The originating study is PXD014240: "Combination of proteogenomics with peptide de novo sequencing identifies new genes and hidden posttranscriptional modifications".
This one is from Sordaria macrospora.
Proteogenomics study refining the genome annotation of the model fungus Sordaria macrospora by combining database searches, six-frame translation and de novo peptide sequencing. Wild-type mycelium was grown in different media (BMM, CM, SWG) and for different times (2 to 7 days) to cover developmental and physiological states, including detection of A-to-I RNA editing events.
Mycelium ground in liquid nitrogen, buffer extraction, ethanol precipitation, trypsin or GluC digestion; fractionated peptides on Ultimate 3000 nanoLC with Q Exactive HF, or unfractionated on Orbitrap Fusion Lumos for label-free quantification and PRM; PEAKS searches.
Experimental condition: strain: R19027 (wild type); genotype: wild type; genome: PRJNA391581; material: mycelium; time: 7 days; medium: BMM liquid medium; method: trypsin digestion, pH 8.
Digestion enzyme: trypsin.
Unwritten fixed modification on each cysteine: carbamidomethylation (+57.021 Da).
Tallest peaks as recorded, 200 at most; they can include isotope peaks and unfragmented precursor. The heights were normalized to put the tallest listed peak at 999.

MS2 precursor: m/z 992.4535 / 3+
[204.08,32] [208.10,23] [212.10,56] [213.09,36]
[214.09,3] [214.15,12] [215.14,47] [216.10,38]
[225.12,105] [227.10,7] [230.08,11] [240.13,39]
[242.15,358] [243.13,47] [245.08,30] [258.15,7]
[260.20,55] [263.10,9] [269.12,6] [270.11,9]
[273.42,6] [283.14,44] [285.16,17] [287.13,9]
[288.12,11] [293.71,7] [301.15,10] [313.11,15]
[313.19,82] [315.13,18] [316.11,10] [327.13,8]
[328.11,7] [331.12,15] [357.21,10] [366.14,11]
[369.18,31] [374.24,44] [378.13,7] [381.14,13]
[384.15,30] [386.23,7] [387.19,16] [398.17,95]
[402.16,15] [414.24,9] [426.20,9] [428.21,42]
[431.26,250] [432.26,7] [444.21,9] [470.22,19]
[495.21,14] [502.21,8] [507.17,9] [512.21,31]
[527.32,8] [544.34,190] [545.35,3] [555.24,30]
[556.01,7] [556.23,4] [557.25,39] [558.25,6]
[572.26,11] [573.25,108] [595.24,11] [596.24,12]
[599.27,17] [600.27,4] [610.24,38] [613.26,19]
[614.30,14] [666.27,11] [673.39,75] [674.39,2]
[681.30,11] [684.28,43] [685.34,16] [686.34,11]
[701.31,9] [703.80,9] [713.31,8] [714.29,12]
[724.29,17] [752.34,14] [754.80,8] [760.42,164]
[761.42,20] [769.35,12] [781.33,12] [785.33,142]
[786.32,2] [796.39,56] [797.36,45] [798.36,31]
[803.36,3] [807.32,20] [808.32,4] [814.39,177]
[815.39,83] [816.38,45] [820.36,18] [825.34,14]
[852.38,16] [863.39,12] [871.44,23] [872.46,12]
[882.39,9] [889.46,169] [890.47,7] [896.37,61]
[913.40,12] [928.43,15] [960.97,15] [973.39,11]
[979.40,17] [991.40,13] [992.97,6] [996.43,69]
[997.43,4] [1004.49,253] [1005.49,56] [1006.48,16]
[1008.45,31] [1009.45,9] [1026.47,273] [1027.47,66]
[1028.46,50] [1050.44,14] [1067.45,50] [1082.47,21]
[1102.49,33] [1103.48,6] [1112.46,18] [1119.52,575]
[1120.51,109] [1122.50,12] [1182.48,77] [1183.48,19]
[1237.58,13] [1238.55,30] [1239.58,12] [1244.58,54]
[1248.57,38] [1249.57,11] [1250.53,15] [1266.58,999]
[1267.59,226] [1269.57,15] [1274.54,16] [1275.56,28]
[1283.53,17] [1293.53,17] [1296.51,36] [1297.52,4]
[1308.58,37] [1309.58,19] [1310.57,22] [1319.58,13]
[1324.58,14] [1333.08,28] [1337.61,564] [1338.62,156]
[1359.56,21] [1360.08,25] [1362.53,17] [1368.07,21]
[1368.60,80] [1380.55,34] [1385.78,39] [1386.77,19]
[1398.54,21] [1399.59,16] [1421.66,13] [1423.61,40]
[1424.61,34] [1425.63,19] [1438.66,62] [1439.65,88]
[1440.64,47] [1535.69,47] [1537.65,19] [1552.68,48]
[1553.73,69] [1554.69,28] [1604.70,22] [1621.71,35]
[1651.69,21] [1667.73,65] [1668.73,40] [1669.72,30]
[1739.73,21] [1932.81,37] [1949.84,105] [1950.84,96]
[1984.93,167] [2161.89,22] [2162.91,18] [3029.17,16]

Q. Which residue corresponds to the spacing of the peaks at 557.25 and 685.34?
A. Between the peaks lies a gap of 128.09, matching lysine (K), for which the residue mass is 128.09.

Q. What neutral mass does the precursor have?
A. Neutral mass: 2974.339 Da; formula: (m/z − 1.00728) × 3.

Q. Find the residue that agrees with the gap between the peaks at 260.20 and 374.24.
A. The two peaks differ by 114.04; this matches asparagine (N), residue mass 114.04.

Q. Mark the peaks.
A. y2 +LK at 260.20, y3 +N at 374.24, y4 +G at 431.26, y5 +L at 544.34, y6 +E at 673.39, y7 +S at 760.42, y8 +E at 889.46, y9 +D at 1004.49, y10 +D at 1119.52, y11 +F at 1266.58, y12 +A at 1337.61, y13 +T at 1438.66, y15 +DN at 1667.73, y18 +PNA at 1949.84, b2 +IQ at 242.15, b3 +A at 313.19, b4 +D at 428.21, b5 +E at 557.25, b6 +K at 685.34, b7 +E at 814.39, b9 +PD at 1026.47, b11 +PN at 1237.58, b13 +AD at 1423.61, b14 +N at 1537.65, b14²⁺ at 769.35, y3-NH3 at 357.21, y4-NH3 at 414.24, y5-NH3 at 527.32, y8-H2O at 871.44, y10-NH3 at 1102.49, y11-H2O at 1248.57, y13-NH3 at 1421.66, y14-NH3 at 1535.69, b2-NH3 at 225.12, b7-H2O at 796.39, b7-NH3 at 797.36, b9-H2O at 1008.45, b13-NH3²⁺ at 703.80, b15-NH3 at 1621.71, a2 at 214.15, internal-PN at 212.10, internal-PD at 213.09, internal-NT at 216.10, internal-EP at 227.10, internal-DN at 230.08, internal-EK-H2O at 240.13, internal-DE at 245.08, internal-EK at 258.15, internal-FD at 263.10, internal-NTA-H2O at 269.12, internal-PNA at 283.14, internal-LGN at 285.16, internal-NTA at 287.13, internal-DNT-H2O at 313.11, internal-QAD at 315.13, internal-ADE at 316.11, internal-DPN at 327.13, internal-DNT at 331.12, internal-EKE-H2O at 369.18, internal-FDD at 378.13, internal-EKE at 387.19, internal-DPNA at 398.17, internal-ADNT at 402.16, internal-KEPD at 470.22, internal-DEKE at 502.21, internal-FDDE at 507.17, internal-PNADN at 512.21, internal-PDPNAD at 610.24, internal-PNADNT at 613.26, internal-PD isotope at 214.09, y4 isotope at 432.26, y5 isotope at 545.35, y6 isotope at 674.39, y7 isotope at 761.42, b7 isotope at 815.39, y8 isotope at 890.47, y9 isotope at 1005.49, y9 2nd isotope at 1006.48, b9-H2O isotope at 1009.45, b9 isotope at 1027.47, y10-NH3 isotope at 1103.48, y10 isotope at 1120.51, y11-H2O isotope at 1249.57, y11 isotope at 1267.59, y12 isotope at 1338.62, b13 isotope at 1424.61, y15 isotope at 1668.73, y15 2nd isotope at 1669.72, y18 isotope at 1950.84

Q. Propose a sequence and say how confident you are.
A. IQADEKEPDPNADNTAFDDESELGNLK, 0.99

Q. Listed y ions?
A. y2, y3, y4, y5, y6, y7, y8, y9, y10, y11, y12, y13, y15 and y18.

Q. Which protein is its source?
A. Ubiquitin-activating enzyme E1 1 (SMACR_01774, A0A8S9A3E3), residues 784 to 810.